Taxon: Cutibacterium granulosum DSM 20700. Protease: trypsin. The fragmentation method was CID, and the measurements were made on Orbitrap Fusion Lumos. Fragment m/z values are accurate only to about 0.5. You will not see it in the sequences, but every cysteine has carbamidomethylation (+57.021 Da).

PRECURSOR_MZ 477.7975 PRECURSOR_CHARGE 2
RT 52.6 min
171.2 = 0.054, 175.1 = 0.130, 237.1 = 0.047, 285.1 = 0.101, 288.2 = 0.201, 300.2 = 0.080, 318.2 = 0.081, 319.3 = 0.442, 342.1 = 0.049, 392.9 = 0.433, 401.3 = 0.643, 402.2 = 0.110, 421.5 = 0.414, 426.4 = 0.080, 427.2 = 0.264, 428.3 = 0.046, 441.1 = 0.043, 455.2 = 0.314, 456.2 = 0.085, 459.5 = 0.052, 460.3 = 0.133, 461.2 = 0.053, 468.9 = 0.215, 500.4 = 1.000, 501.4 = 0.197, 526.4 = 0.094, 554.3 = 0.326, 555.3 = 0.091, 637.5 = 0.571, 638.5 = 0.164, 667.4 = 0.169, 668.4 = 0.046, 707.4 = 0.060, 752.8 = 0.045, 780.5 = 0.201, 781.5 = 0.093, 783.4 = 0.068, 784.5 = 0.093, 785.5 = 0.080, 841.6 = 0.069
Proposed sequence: LGFHVLLR
Confidence in the match: 99%
Alternative assignments: none close
Formula: C46H75N13O9
Monoisotopic mass: 953.5811 Da
Precursor mass error: -0.7 ppm
Backbone bonds with an ion: 7 of 7
Species: Cutibacterium granulosum
Measured neutral mass: 953.580 Da
Specificity: one end was not made by the enzyme
Peak assignments: y4 = 500.4; y3 = 401.3; y5 = 637.5; y5 2+ = 319.3; y6 2+ = 392.9; y7 2+ = 421.5; b5 = 554.3; b4 = 455.2; a4 = 427.2; precursor-H2O 2+ = 468.9; y2 = 288.2; b7 = 780.5; y4 isotope = 501.4; b6 = 667.4; y5 isotope = 638.5; y1 = 175.1; y3 isotope = 402.2; b7 isotope = 781.5; y6 = 784.5; b5 isotope = 555.3; b4 isotope = 456.2; b3 = 318.2; b3-H2O = 300.2; y7 = 841.6; b2 = 171.2; b6 isotope = 668.4